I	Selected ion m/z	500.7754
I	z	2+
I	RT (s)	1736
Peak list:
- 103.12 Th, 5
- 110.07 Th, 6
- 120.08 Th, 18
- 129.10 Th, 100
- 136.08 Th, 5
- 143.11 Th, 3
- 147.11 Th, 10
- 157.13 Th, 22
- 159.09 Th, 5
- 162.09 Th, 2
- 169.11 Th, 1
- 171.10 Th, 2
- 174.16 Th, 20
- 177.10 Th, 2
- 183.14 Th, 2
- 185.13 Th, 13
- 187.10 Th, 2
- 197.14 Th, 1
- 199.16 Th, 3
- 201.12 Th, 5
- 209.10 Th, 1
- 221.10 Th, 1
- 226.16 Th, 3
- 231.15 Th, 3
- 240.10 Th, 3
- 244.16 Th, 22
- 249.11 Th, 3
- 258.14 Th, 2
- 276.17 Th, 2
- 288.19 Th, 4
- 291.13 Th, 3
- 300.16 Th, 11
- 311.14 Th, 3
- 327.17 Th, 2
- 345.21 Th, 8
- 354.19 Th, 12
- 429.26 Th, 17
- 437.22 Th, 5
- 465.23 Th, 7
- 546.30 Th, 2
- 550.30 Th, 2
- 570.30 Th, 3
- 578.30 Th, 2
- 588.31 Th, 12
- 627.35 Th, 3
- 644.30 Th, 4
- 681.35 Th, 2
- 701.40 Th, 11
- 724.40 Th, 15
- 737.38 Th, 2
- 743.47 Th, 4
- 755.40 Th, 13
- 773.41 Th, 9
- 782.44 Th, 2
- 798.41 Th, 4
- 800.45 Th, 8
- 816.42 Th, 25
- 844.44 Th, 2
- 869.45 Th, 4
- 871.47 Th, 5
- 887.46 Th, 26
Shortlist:
* IADLGWTPK, high
Mods: none | Monoisotopic mass: 999.5389 Da | Share of listed intensity explained: 56% | Backbone bonds with an ion: 7 of 8 | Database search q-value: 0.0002 | Observed mass: 999.536 Da
Labelled peaks: 147.11 y1 | 244.16 y2 | 345.21 y3 | 588.31 y5 | 701.40 y6 | 816.42 y7 | 887.46 y8 | 185.13 b2 | 300.16 b3 | 129.10 y1-18 | 226.16 y2-18 | 570.30 y5-18 | 798.41 y7-18 | 869.45 y8-18 | 157.13 a2 | 159.09 imm W

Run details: Digestion: trypsin.